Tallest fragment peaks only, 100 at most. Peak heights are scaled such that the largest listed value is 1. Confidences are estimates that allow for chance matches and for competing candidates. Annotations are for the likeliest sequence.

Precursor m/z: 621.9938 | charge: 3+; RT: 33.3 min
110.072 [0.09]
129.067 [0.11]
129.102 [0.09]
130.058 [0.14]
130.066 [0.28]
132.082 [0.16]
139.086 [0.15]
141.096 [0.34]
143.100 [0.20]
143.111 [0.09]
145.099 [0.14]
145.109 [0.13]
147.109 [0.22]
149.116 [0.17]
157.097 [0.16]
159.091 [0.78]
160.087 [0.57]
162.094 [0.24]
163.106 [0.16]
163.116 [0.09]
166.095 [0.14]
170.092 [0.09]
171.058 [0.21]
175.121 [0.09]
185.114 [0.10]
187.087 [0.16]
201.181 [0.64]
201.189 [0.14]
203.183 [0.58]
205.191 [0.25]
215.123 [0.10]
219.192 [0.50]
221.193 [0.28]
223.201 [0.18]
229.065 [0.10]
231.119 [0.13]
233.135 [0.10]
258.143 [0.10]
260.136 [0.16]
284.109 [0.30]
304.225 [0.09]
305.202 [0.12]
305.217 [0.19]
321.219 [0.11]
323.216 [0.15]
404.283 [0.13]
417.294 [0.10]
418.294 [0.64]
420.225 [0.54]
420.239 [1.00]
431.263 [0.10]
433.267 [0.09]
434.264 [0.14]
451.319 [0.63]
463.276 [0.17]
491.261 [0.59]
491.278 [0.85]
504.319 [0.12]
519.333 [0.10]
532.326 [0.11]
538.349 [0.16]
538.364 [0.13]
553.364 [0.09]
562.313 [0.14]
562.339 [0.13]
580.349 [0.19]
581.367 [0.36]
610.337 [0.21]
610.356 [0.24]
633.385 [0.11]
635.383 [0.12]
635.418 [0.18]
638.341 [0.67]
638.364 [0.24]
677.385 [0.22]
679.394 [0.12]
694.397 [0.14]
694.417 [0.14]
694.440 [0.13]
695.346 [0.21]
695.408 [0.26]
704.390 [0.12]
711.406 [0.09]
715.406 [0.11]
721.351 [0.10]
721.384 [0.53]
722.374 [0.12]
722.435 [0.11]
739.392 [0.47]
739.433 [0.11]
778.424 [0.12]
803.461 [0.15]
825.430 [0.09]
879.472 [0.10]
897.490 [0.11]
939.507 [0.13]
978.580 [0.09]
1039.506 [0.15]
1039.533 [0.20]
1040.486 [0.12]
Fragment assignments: 159.091 (immonium W); 420.239 (b1); 451.319 (y1); 463.276 (a2); 491.278 (b2); 562.339 (y2-H2O); 610.356 (a3); 638.341 (b3); 677.385 (y3-NH3); 694.397 (y3); 721.384 (b4-H2O); 739.392 (b4); 825.430 (y4); 1039.506 (b6)
Putative IDs:
* (itraq8)-DAFTWNMNEK(itraq8) 0.90
Modified residues: an iTRAQ 8-plex tag on the N-terminus and an iTRAQ 8-plex tag on K10
Calculated mass: 1862.9446 Da
Mass error: +8.0 ppm
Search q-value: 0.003
Protein match: SWI/SNF-related matrix-associated actin-dependent regulator of chromatin subfamily B member 1 (Smarcb1, Q9Z0H3)
Protein's organism: Mus musculus

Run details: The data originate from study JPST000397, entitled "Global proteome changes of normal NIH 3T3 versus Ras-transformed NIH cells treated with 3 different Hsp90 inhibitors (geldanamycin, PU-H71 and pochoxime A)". Organism: Mus musculus. Sample details: material: cultured fibroblast cells; time: 24 h treatment; medium: DMEM with 10% fetal bovine serum; mixed in run: normal NIH-3T3 and Ras-transformed NIH-3T3 cells treated with vehicle (DMSO), geldanamycin, PU-H71 or pochoxime A. For digestion, trypsin was used. Instrument used: TripleTOF 5600.